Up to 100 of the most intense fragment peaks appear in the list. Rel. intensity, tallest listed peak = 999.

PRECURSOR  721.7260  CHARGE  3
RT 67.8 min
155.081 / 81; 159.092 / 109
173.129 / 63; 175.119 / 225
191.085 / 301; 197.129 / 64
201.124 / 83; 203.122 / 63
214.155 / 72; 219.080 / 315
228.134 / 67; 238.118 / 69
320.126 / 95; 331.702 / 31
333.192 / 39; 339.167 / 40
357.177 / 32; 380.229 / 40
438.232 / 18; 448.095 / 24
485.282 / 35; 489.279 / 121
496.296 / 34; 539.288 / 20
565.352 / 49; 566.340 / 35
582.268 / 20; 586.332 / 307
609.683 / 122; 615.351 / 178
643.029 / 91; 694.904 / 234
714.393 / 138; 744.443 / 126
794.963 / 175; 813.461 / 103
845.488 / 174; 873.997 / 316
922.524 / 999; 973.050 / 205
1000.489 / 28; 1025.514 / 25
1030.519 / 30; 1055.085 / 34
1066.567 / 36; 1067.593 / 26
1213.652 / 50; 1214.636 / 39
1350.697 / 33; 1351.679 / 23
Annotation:
175.12  y1
566.34  y9^2
694.90  y12^2
744.44  y13^2
794.96  y14^2
845.49  y15^2
874.00  y16^2
922.52  y17^2
615.35  y17^3
973.05  y18^2
219.08  b2
320.13  b3
191.09  a2
155.08  internal-PG
173.13  internal-TV-28
201.12  internal-TV
357.18  internal-TPGT
Sequence: SMTPGTTVGSILRNPIYTVR
How sure: high
Modifications: none
Elemental formula: C94H159N27O29S
Backbone bonds with an ion: 9 of 19
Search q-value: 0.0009
Source protein: Disks large homolog 5 (Dlg5, E9Q9R9)
Taxon: Mus musculus
Order not fixed by the main ion series: S1-M2, G9-I11, L12-V19

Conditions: Sample from Mus musculus. Sample details: material: nuclear extract; extract: GFP-trap immunoprecipitate. Enzyme used for proteolysis: trypsin. For these measurements the instrument was Q Exactive HF-X and fragmentation was done by HCD.